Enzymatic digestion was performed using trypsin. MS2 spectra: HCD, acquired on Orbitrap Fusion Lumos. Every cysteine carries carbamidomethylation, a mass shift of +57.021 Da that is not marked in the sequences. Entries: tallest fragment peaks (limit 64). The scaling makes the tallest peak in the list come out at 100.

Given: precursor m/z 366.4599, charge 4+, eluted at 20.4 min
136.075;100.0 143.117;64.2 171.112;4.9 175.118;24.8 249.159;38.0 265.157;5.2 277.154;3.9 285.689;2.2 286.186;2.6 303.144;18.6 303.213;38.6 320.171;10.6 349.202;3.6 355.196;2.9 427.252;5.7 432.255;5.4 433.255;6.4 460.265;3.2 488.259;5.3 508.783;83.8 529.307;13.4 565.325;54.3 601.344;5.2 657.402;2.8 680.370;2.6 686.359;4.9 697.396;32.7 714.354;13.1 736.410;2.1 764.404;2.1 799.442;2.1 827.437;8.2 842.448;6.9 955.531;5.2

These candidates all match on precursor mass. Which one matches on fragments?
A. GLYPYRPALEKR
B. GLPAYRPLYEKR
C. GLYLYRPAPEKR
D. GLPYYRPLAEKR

C
b and y ions matched to peaks: 5 for A, 4 for B, 11 for C and 4 for D.

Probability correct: 99%
Peaks accounted for:
mz,ion
136.075,imm(Y)
143.117,a2
171.112,b2
175.118,y1
249.159,int LY-CO
265.157,y4++
277.154,int LY
286.186,y2-NH3
303.213,y2
320.171,int YR
349.202,y6++
355.196,int PEK
427.252,y7++
432.255,y3
433.255,int LYR
488.259,int YRPA
508.783,y8++
529.307,y4
565.325,y9++
680.370,y6-NH3
697.396,y6